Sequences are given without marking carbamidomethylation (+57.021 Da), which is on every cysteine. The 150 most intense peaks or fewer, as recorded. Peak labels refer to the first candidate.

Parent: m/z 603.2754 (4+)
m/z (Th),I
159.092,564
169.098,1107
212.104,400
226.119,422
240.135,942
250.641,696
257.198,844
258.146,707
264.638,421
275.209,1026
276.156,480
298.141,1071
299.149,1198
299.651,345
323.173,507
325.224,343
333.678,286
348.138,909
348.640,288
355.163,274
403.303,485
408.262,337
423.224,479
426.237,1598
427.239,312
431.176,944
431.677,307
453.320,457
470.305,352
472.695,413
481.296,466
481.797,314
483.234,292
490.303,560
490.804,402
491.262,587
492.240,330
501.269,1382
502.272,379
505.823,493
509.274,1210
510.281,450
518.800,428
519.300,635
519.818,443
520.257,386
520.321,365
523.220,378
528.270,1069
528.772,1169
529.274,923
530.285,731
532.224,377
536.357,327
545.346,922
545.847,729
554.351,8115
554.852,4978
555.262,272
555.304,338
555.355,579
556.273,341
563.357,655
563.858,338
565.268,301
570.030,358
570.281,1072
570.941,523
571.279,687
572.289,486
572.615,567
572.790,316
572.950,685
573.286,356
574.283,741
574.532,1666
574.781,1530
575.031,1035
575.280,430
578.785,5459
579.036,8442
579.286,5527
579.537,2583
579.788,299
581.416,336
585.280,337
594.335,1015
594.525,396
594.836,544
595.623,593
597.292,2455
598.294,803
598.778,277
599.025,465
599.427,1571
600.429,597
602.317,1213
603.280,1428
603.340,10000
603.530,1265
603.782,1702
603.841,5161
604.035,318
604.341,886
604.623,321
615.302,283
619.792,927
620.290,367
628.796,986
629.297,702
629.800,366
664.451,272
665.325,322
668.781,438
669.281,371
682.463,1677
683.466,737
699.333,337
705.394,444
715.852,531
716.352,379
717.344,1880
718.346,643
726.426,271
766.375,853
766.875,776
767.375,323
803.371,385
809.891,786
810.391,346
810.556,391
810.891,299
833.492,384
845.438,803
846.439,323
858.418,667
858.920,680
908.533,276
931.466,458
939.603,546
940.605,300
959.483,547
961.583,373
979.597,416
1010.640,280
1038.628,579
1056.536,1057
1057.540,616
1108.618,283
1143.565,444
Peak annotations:
159.092 → imm. W
258.146 → y2-H2O
264.638 → b4(2+)
276.156 → y2
299.149 → b5-H3PO4(2+)
299.651 → b5-H3PO4(2+) 13C
348.138 → b5(2+)
348.640 → b5(2+) 13C
355.163 → int(PQE)
423.224 → y7(2+)
431.176 → b7-H2O(2+)
431.677 → b7-H2O(2+) 13C
492.240 → b9-H3PO4(2+)
501.269 → y4
502.272 → y4 13C
520.257 → y9-NH3(2+)
528.270 → b4
528.772 → y9(2+)
529.274 → y9(2+) 13C
532.224 → b9-H2O(2+)
556.273 → int(PNKDT)
572.615 → y15(3+)
572.950 → y15(3+) 13C
573.286 → y15(3+) 13C2
578.785 → p-H3PO4(4+)
579.036 → p-H3PO4(4+) 13C
579.286 → p-H3PO4(4+) 13C2
579.537 → p-H3PO4(4+) 13C3
597.292 → b5-H3PO4
598.294 → b5-H3PO4 13C
598.778 → p-H2O(4+)
599.025 → p-NH3(4+)
603.280 → p(4+)
603.530 → p(4+) 13C
603.782 → p(4+) 13C2
604.035 → p(4+) 13C3
628.796 → b11-H3PO4(2+)
629.297 → b11-H3PO4(2+) 13C
629.800 → b11-H3PO4(2+) 13C2
665.325 → y11(2+)
668.781 → b11-H2O(2+)
669.281 → b11-H2O(2+) 13C
699.333 → y6-H2O
715.852 → y12(2+)
716.352 → y12(2+) 13C
717.344 → y6
718.346 → y6 13C
766.375 → y13(2+)
766.875 → y13(2+) 13C
767.375 → y13(2+) 13C2
809.891 → y14(2+)
810.391 → y14(2+) 13C
810.891 → y14(2+) 13C2
845.438 → y7
846.439 → y7 13C
858.418 → y15(2+)
858.920 → y15(2+) 13C
959.483 → y8
1056.536 → y9
1057.540 → y9 13C
1143.565 → y10
Ranking: {"SRFHS[Phospho]PSTTWSPNKDTPQEK": "98%"}
PTMs: phosphorylation on S5
Chemical formula: C101H153N30O37P
Monoisotopic mass: 2409.0751 Da
Mass error: -1.1 ppm
Intensity explained: 44%
Bond coverage: 13 of 19
Neutral mass: 2409.072 Da

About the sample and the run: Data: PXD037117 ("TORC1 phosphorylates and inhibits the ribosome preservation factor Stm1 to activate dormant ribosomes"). Species in the dataset: Saccharomyces cerevisiae and Homo sapiens. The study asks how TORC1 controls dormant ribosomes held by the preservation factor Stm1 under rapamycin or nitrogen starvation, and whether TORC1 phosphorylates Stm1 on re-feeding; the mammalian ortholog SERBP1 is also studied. Conditions of this sample: extract: phosphopeptides (Fe(III)-IMAC enrichment). Note that the instrument was Orbitrap Fusion Lumos.